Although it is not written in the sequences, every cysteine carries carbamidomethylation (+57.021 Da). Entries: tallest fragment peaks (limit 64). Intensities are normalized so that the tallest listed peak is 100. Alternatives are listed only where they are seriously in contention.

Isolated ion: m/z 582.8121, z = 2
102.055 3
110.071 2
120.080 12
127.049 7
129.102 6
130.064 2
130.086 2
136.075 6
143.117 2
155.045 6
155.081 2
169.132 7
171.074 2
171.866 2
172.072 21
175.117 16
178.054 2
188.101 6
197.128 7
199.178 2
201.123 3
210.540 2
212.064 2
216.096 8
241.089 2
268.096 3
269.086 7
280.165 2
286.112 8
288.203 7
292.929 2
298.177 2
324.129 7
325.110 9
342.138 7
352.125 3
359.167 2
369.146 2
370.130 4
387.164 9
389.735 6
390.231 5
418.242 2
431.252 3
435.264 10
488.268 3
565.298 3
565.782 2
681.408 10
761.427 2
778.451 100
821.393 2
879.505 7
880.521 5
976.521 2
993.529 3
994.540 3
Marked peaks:
mz,ion
175.12,y1
288.20,y2
435.26,y3
681.41,y5
778.45,y6
389.74,y6++
879.51,y7
172.07,b2
286.11,b3
387.16,b4
418.24,y3-NH3
761.43,y6-NH3
431.25,y7-H2O++
976.52,y8-NH3
488.27,y8-H2O++
155.05,b2-NH3
269.09,b3-NH3
369.15,b4-H2O
370.13,b4-NH3
359.17,a4
169.13,PV-CO internal
188.10,NT-CO internal
197.13,PV internal
216.10,NT internal
280.17,TPV-H2O internal
298.18,TPV internal
120.08,imm F
Rank 1: GNNTPVFFIR
Confidence in the match: near certain, 99%
PTMs: none; Calculated mass: 1163.6087 Da; Mass error: +0.8 ppm; Backbone bonds with an ion: 7 of 9; Protein match: Vegetative catalase (katA, P26901); Residues: 126-135; Taxon: Bacillus subtilis; Order taken from the database: G1-N2, V6-F7

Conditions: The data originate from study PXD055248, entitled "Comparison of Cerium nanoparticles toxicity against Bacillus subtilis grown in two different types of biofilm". Organism: Bacillus subtilis. Conditions of this sample: strain: NCIB3610. Peptides were generated by digestion with trypsin. Tandem mass spectra were obtained on Q Exactive.